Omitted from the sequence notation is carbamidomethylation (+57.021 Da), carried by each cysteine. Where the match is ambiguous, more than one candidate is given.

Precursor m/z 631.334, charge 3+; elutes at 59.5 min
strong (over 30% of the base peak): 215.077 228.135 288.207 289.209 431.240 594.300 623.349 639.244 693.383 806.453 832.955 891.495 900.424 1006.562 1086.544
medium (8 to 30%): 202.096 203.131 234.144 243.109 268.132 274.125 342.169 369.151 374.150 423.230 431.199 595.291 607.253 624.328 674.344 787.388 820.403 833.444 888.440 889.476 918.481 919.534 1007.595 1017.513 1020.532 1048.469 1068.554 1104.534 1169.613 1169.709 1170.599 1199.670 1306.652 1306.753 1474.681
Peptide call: VQNMLHYSIIVYQQR
Confidence: very strong
Modifications: none
Elemental formula: C85H134N24O23S
Monoisotopic mass: 1890.9774 Da
Bond coverage: 7 of 14
Order not shown by the fragments: V1-Q2, N3-H6, I10-V11, Q13-R15
Assignments: 431.240 (y3); 594.300 (y4); 806.453 (y6); 919.534 (y7); 1006.562 (y8); 1169.613 (y9); 228.135 (b2); 1086.544 (b9); 888.440 (y14-17(2+)); 374.150 (internal QNM)

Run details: The sample was obtained from Oncorhynchus mykiss. Rainbow trout were bath-exposed to Yersinia ruckeri biotype 1 (CSF007-82) or biotype 2 (A7959-11), or mock-exposed to sterile broth, and the posterior intestinal mucosa was sampled to profile proteome changes. Pools of three fish form three biological replicates per group; these runs are the information-dependent acquisition runs at 3 days post exposure. Cleavage enzyme: trypsin. Data were collected on TripleTOF 5600.